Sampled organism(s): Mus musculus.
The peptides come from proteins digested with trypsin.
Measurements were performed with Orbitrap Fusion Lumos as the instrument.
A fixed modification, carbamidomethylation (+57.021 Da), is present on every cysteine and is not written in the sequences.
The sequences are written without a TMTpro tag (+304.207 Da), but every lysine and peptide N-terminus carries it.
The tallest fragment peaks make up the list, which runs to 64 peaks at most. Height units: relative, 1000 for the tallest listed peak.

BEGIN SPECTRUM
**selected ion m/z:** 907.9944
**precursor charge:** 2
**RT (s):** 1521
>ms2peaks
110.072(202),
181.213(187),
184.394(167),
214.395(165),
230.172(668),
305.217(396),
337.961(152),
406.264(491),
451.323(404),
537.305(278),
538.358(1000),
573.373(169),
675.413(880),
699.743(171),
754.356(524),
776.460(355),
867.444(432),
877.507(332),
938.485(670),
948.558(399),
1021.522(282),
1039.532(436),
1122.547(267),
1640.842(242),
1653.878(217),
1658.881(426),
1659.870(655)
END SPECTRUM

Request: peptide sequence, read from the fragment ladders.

The precursor sits at m/z 907.9944 with charge 2+, so the neutral mass is 1813.974 Da.

We read the y series from the C-terminus, starting from water plus a proton (19.018):
y1 451.323: +432.305 = K(+304.21)
y2 538.358: +87.035 = S
y3 675.413: +137.055 = H
y4 776.460: +101.047 = T
y5 877.507: +101.047 = T
y6 948.558: +71.051 = A
Subtracting the last y ion from MH+: 866.42 = a gap, not read here

For the b series, read from the N-terminus and start from a proton (1.007):
b1 406.264: +405.257 = T with the terminal +304.21
b2 537.305: +131.041 = M
b4 754.356: +217.051 = a gap that may be C(+57.02) + G (this step gives no order)
b5 867.444: +113.088 = L/I
b6 938.485: +71.041 = A
b7 1039.532: +101.047 = T

The steps fix TM(217.051 Da)LATTHSK, where a mass stands for residues that they leave open. Each L may be isoleucine.

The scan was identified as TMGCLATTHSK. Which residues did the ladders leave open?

GC(cam) accounts for the 217.051 gap (calc. 217.052).
The peptide's calculated mass is 1813.968 Da.

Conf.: 99%
Peak labels:
110.072  Imm-H
305.217  cleaved tag
406.264  b1
451.323  y1
537.305  b2
538.358  y2
675.413  y3
754.356  b4
776.460  y4
867.444  b5
877.507  y5
938.485  b6
948.558  y6
1021.522  b7-H2O
1039.532  b7
1122.547  b8-H2O